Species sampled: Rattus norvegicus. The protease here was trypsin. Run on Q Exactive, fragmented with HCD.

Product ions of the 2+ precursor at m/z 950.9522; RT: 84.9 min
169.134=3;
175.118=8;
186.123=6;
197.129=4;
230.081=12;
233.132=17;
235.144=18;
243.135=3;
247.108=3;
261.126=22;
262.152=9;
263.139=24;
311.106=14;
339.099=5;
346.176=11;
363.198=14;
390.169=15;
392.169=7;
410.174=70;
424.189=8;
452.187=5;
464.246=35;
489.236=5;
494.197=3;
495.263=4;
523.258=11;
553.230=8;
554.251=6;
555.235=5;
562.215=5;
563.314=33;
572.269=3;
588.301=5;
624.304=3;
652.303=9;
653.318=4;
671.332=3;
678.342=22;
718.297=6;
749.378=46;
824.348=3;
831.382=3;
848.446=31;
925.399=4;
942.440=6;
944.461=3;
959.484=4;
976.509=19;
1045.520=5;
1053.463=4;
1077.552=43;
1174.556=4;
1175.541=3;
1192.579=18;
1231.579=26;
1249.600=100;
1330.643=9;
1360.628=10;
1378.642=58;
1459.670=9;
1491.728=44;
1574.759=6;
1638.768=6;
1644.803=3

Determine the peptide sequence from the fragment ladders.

Converting the precursor at m/z 950.9522 (2+) to neutral mass gives 1899.890 Da.

Stepping through the y ions from the C-terminus, beginning from water plus a proton (19.018):
y1 175.118: +156.100 = R
y2 262.152: +87.034 = S
y3 363.198: +101.046 = T
y4 464.246: +101.048 = T
y5 563.314: +99.068 = V
y6 678.342: +115.028 = D
y7 749.378: +71.036 = A
y8 848.446: +99.068 = V
y9 976.509: +128.063 = Q
y10 1077.552: +101.043 = T
y11 1192.579: +115.027 = D
y12 1249.600: +57.021 = G
y13 1378.642: +129.042 = E
y14 1491.728: +113.086 = L/I
y15 1638.768: +147.040 = M(+15.99)
Subtracting the last y ion from MH+: 262.13 = a gap, perhaps V + Y

The b ladder begins at 1.007 (a proton) and is read from the N-terminus:
b2 263.139: +262.132 = a gap, perhaps V + Y
b3 410.174: +147.035 = M(+15.99)
b4 523.258: +113.084 = L/I
b5 652.303: +129.045 = E
b7 824.348: +172.045 = a gap, perhaps D + G
b8 925.399: +101.051 = T
b9 1053.463: +128.064 = Q

Partial sequence: (262.132 Da)M[Oxidation]LEGDTQVADVTTSR. I and L are not distinguished.

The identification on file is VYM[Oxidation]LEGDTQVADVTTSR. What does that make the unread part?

VY weighs 262.132, for the gap of 262.132.
The peptide's calculated mass is 1899.888 Da.

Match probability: 0.99
What each peak is: 175.118: y_1, 262.152: y_2, 363.198: y_3, 464.246: y_4, 563.314: y_5, 678.342: y_6, 749.378: y_7, 848.446: y_8, 976.509: y_9, 1077.552: y_10, 1192.579: y_11, 1249.600: y_12, 1378.642: y_13, 1491.728: y_14, 1638.768: y_15, 263.139: b_2, 410.174: b_3, 523.258: b_4, 652.303: b_5, 824.348: b_7, 925.399: b_8, 1053.463: b_9, 346.176: y_3-NH3, 959.484: y_9-NH3, 1231.579: y_12-H2O, 1360.628: y_13-H2O, 1574.759: y_15-CH4SO, 588.301: b_5-CH4SO, 235.144: a_2, 495.263: a_4, 624.304: a_5, 942.440: parent-NH3++, 233.132: int M[Oxidation]L-CO, 243.135: int LE, 261.126: int M[Oxidation]L, 311.106: int YM[Oxidation], 390.169: int M[Oxidation]LE, 424.189: int YM[Oxidation]L, 553.230: int YM[Oxidation]LE